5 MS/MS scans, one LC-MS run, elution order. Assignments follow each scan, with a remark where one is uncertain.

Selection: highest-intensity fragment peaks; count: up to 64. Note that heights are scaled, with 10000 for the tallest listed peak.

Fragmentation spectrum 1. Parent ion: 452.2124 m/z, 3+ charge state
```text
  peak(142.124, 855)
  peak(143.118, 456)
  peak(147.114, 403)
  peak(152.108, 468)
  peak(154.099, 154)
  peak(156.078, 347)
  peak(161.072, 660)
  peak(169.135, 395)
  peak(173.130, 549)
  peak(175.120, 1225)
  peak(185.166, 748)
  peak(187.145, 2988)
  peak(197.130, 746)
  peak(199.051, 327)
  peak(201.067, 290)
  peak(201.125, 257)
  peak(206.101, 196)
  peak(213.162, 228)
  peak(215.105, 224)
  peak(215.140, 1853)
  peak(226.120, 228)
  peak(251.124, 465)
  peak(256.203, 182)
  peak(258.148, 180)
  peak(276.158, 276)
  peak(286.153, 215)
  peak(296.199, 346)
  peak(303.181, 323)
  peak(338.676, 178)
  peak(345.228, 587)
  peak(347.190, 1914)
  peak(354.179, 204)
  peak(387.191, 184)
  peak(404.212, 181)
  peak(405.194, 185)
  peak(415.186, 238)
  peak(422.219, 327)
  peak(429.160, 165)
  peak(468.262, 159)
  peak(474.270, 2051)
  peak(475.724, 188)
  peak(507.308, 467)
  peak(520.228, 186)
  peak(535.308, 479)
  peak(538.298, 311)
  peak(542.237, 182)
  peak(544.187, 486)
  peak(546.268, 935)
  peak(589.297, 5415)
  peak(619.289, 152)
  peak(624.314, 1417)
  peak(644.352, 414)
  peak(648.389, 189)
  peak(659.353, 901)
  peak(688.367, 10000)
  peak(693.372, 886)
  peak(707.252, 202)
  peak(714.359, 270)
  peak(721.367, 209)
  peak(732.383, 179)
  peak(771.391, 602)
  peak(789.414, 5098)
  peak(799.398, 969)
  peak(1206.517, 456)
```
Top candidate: INHGILYDEEK + an aluminium ion in place of three protons (+23.958 Da) (site open)
Confidence: about even, 40%
Peaks accounted for:
```text
  peak(142.124, 855) ?
  peak(143.118, 456) ?
  peak(147.114, 403) y1
  peak(152.108, 468) ?
  peak(154.099, 154) ?
  peak(156.078, 347) ?
  peak(161.072, 660) ?
  peak(169.135, 395) ?
  peak(173.130, 549) ?
  peak(175.120, 1225) ?
  peak(185.166, 748) ?
  peak(187.145, 2988) ?
  peak(197.130, 746) ?
  peak(199.051, 327) ?
  peak(201.067, 290) ?
  peak(201.125, 257) ?
  peak(206.101, 196) ?
  peak(213.162, 228) ?
  peak(215.105, 224) ?
  peak(215.140, 1853) ?
  peak(226.120, 228) ?
  peak(251.124, 465) ?
  peak(256.203, 182) ?
  peak(258.148, 180) y2-H2O
  peak(276.158, 276) y2
  peak(286.153, 215) ?
  peak(296.199, 346) ?
  peak(303.181, 323) ?
  peak(338.676, 178) ?
  peak(345.228, 587) ?
  peak(347.190, 1914) b3-H2O
  peak(354.179, 204) ?
  peak(387.191, 184) y3-H2O
  peak(404.212, 181) b4-H2O
  peak(405.194, 185) ?
  peak(415.186, 238) ?
  peak(422.219, 327) b4
  peak(429.160, 165) ?
  peak(468.262, 159) ?
  peak(474.270, 2051) ?
  peak(475.724, 188) b8^2+
  peak(507.308, 467) a5
  peak(520.228, 186) ?
  peak(535.308, 479) b5
  peak(538.298, 311) ?
  peak(542.237, 182) ?
  peak(544.187, 486) y4
  peak(546.268, 935) ?
  peak(589.297, 5415) ?
  peak(619.289, 152) ?
  peak(624.314, 1417) ?
  peak(644.352, 414) ?
  peak(648.389, 189) b6
  peak(659.353, 901) ?
  peak(688.367, 10000) ?
  peak(693.372, 886) ?
  peak(707.252, 202) y5
  peak(714.359, 270) ?
  peak(721.367, 209) ?
  peak(732.383, 179) ?
  peak(771.391, 602) ?
  peak(789.414, 5098) ?
  peak(799.398, 969) ?
  peak(1206.517, 456) ?
```

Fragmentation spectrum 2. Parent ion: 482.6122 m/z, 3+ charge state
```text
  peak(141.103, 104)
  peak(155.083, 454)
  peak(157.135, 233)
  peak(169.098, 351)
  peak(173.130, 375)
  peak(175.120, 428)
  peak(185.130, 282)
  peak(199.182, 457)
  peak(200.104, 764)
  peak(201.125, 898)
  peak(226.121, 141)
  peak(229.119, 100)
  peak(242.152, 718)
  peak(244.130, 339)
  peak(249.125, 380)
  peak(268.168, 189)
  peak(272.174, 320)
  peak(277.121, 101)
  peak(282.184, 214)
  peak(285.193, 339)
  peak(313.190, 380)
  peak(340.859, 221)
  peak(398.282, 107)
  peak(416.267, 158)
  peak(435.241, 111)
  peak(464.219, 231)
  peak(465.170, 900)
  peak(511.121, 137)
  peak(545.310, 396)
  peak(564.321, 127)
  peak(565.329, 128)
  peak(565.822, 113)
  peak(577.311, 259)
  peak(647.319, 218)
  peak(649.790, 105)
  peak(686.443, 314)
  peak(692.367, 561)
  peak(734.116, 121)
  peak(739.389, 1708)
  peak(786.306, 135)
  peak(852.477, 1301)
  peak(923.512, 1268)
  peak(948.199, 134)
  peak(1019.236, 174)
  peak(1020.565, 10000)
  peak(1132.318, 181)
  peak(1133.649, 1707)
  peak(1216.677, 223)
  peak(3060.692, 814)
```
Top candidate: AGALLPAIH[Carbamidomethyl]EQLR
Confidence: more likely than not, 75%
Peaks accounted for:
```text
  peak(141.103, 104) internal PA-CO
  peak(155.083, 454) ?
  peak(157.135, 233) internal AL-CO
  peak(169.098, 351) internal PA
  peak(173.130, 375) ?
  peak(175.120, 428) y1
  peak(185.130, 282) internal AL
  peak(199.182, 457) ?
  peak(200.104, 764) b3
  peak(201.125, 898) ?
  peak(226.121, 141) ?
  peak(229.119, 100) ?
  peak(242.152, 718) internal QL
  peak(244.130, 339) ?
  peak(249.125, 380) ?
  peak(268.168, 189) ?
  peak(272.174, 320) ?
  peak(277.121, 101) ?
  peak(282.184, 214) internal LPA
  peak(285.193, 339) a4
  peak(313.190, 380) b4
  peak(340.859, 221) ?
  peak(398.282, 107) ?
  peak(416.267, 158) y3
  peak(435.241, 111) ?
  peak(464.219, 231) ?
  peak(465.170, 900) ?
  peak(511.121, 137) ?
  peak(545.310, 396) y4
  peak(564.321, 127) ?
  peak(565.329, 128) ?
  peak(565.822, 113) ?
  peak(577.311, 259) ?
  peak(647.319, 218) ?
  peak(649.790, 105) ?
  peak(686.443, 314) ?
  peak(692.367, 561) ?
  peak(734.116, 121) ?
  peak(739.389, 1708) y5
  peak(786.306, 135) ?
  peak(852.477, 1301) y6
  peak(923.512, 1268) y7
  peak(948.199, 134) ?
  peak(1019.236, 174) ?
  peak(1020.565, 10000) y8
  peak(1132.318, 181) ?
  peak(1133.649, 1707) y9
  peak(1216.677, 223) ?
  peak(3060.692, 814) ?
```

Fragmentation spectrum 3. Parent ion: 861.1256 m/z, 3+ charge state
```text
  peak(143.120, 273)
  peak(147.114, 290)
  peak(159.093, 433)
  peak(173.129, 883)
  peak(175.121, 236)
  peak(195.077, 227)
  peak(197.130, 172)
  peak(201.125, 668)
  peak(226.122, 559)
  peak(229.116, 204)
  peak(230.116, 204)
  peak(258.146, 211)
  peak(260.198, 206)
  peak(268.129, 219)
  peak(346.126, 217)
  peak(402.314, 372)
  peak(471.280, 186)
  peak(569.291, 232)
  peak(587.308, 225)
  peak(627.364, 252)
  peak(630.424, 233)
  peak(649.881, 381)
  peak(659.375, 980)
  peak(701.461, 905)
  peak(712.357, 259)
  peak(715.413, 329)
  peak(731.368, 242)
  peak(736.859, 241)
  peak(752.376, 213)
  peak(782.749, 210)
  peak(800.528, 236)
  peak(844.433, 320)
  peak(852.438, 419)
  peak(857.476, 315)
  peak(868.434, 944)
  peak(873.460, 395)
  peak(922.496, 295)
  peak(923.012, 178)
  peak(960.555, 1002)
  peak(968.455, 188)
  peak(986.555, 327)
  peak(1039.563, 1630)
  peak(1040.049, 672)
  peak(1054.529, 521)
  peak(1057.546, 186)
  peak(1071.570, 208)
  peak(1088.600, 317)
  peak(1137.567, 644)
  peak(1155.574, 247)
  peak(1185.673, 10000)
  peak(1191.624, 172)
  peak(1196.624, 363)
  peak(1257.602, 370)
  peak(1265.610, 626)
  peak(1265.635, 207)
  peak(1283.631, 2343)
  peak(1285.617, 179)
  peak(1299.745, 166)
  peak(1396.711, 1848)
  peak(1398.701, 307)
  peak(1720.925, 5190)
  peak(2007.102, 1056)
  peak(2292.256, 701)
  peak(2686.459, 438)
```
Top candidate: SITC[Carbamidomethyl]IHGVWTQLPQC[Carbamidomethyl]VAIDK[Methyl]LK
Confidence: highly likely, 90%
Mods: carbamidomethylation on C4, carbamidomethylation on C15 and methylation on K20
Molecular formula: C115H189N31O32S2
Calculated monoisotopic mass: 2580.3556 Da
Error: -0.3 ppm
Source protein: Complement factor H (CFH, P08603)
Residues: 730-751
Organism: Homo sapiens
Peaks accounted for:
```text
  peak(143.120, 273) ?
  peak(147.114, 290) y1
  peak(159.093, 433) imm. W
  peak(173.129, 883) a2
  peak(175.121, 236) ?
  peak(195.077, 227) ?
  peak(197.130, 172) ?
  peak(201.125, 668) b2
  peak(226.122, 559) internal PQ
  peak(229.116, 204) ?
  peak(230.116, 204) internal TQ
  peak(258.146, 211) internal DK[Methyl]
  peak(260.198, 206) y2
  peak(268.129, 219) ?
  peak(346.126, 217) ?
  peak(402.314, 372) y3
  peak(471.280, 186) ?
  peak(569.291, 232) b10-H2O^2+
  peak(587.308, 225) ?
  peak(627.364, 252) ?
  peak(630.424, 233) y5
  peak(649.881, 381) y11^2+
  peak(659.375, 980) ?
  peak(701.461, 905) y6
  peak(712.357, 259) b6
  peak(715.413, 329) ?
  peak(731.368, 242) ?
  peak(736.859, 241) ?
  peak(752.376, 213) ?
  peak(782.749, 210) ?
  peak(800.528, 236) y7
  peak(844.433, 320) ?
  peak(852.438, 419) ?
  peak(857.476, 315) y14^2+
  peak(868.434, 944) b8
  peak(873.460, 395) ?
  peak(922.496, 295) ?
  peak(923.012, 178) ?
  peak(960.555, 1002) y8
  peak(968.455, 188) ?
  peak(986.555, 327) ?
  peak(1039.563, 1630) ?
  peak(1040.049, 672) ?
  peak(1054.529, 521) b9
  peak(1057.546, 186) ?
  peak(1071.570, 208) ?
  peak(1088.600, 317) ?
  peak(1137.567, 644) b10-H2O
  peak(1155.574, 247) b10
  peak(1185.673, 10000) y10
  peak(1191.624, 172) ?
  peak(1196.624, 363) ?
  peak(1257.602, 370) ?
  peak(1265.610, 626) b11-H2O
  peak(1265.635, 207) ?
  peak(1283.631, 2343) b11
  peak(1285.617, 179) ?
  peak(1299.745, 166) ?
  peak(1396.711, 1848) b12
  peak(1398.701, 307) ?
  peak(1720.925, 5190) ?
  peak(2007.102, 1056) y17
  peak(2292.256, 701) ?
  peak(2686.459, 438) ?
```

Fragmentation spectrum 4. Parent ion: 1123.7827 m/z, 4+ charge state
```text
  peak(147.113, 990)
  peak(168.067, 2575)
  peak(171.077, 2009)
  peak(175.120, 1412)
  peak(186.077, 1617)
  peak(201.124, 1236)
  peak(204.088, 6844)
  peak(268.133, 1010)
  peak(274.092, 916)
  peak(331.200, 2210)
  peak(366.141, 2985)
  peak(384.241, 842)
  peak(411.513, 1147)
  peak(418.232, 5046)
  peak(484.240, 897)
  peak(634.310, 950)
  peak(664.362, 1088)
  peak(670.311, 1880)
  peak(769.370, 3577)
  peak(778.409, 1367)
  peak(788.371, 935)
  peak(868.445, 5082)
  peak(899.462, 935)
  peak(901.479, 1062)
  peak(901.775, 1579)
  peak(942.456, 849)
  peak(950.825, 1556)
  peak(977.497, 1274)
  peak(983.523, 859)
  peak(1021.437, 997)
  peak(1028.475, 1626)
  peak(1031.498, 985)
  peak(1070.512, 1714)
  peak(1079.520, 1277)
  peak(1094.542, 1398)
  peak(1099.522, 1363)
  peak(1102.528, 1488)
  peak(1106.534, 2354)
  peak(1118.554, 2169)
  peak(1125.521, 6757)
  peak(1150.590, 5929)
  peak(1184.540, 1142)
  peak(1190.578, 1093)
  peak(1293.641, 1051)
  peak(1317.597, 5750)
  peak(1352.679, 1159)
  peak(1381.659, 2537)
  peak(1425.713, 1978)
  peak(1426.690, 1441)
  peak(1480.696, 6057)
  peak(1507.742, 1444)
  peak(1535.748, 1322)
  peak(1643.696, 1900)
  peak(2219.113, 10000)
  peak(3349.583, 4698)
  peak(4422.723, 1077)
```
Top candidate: none found

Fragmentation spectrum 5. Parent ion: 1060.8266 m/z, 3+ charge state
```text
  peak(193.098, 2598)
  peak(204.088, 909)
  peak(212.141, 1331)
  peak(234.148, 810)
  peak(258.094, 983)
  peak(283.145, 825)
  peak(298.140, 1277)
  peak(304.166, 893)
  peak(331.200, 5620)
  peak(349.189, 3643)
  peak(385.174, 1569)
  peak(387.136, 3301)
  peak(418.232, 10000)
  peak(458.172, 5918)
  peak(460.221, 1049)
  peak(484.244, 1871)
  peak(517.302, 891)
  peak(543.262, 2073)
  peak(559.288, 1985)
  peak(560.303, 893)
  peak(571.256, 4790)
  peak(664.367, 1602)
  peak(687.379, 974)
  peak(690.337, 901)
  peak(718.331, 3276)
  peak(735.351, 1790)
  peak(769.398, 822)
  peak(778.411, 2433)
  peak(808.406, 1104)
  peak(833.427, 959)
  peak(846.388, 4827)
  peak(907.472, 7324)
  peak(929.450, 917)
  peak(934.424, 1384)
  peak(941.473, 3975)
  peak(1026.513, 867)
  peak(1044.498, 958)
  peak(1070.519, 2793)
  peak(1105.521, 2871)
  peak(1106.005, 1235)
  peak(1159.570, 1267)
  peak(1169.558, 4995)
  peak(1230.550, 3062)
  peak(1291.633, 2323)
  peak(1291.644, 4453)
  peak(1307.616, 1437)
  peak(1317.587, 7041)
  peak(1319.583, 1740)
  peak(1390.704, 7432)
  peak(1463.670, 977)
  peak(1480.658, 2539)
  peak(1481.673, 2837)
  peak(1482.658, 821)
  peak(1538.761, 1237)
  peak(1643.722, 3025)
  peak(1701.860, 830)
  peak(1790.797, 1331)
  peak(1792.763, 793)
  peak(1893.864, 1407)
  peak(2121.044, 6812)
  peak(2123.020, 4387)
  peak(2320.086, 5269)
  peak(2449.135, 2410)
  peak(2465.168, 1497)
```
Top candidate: [Carbamidomethyl]-YKPFSQVPTGEVFYYSC[Carbamidomethyl]EYNFVSPSK
Confidence: about even, 55%
Could also be: YK[Carbamidomethyl]PFSQVPTGEVFYYSC[Carbamidomethyl]EYNFVSPSK (less likely, 20%)
Peaks accounted for, taking the likeliest candidate:
```text
  peak(193.098, 2598) a1
  peak(204.088, 909) ?
  peak(212.141, 1331) ?
  peak(234.148, 810) y2
  peak(258.094, 983) ?
  peak(283.145, 825) ?
  peak(298.140, 1277) ?
  peak(304.166, 893) ?
  peak(331.200, 5620) y3
  peak(349.189, 3643) b2
  peak(385.174, 1569) internal PTGE
  peak(387.136, 3301) ?
  peak(418.232, 10000) y4
  peak(458.172, 5918) ?
  peak(460.221, 1049) internal PFSQ
  peak(484.244, 1871) internal PTGEV
  peak(517.302, 891) y5
  peak(543.262, 2073) ?
  peak(559.288, 1985) internal PFSQV
  peak(560.303, 893) ?
  peak(571.256, 4790) ?
  peak(664.367, 1602) y6
  peak(687.379, 974) ?
  peak(690.337, 901) ?
  peak(718.331, 3276) ?
  peak(735.351, 1790) ?
  peak(769.398, 822) b13^2+
  peak(778.411, 2433) y7
  peak(808.406, 1104) b6
  peak(833.427, 959) ?
  peak(846.388, 4827) ?
  peak(907.472, 7324) b7
  peak(929.450, 917) ?
  peak(934.424, 1384) ?
  peak(941.473, 3975) y8
  peak(1026.513, 867) ?
  peak(1044.498, 958) ?
  peak(1070.519, 2793) y9
  peak(1105.521, 2871) ?
  peak(1106.005, 1235) ?
  peak(1159.570, 1267) ?
  peak(1169.558, 4995) ?
  peak(1230.550, 3062) y10
  peak(1291.633, 2323) b11
  peak(1291.644, 4453) ?
  peak(1307.616, 1437) ?
  peak(1317.587, 7041) y11
  peak(1319.583, 1740) ?
  peak(1390.704, 7432) b12
  peak(1463.670, 977) ?
  peak(1480.658, 2539) y12
  peak(1481.673, 2837) y12 isotope
  peak(1482.658, 821) ?
  peak(1538.761, 1237) ?
  peak(1643.722, 3025) y13
  peak(1701.860, 830) ?
  peak(1790.797, 1331) y14
  peak(1792.763, 793) ?
  peak(1893.864, 1407) ?
  peak(2121.044, 6812) ?
  peak(2123.020, 4387) ?
  peak(2320.086, 5269) ?
  peak(2449.135, 2410) ?
  peak(2465.168, 1497) ?
```

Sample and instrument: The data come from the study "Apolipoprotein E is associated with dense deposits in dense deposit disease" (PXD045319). Species: Homo sapiens. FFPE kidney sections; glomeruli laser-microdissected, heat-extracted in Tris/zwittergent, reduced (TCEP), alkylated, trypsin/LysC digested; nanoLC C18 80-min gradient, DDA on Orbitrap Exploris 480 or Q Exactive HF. Sample conditions: material: laser-microdissected glomeruli (FFPE kidney biopsy); clinical group: C3 glomerulonephritis. The enzyme used for digestion was trypsin.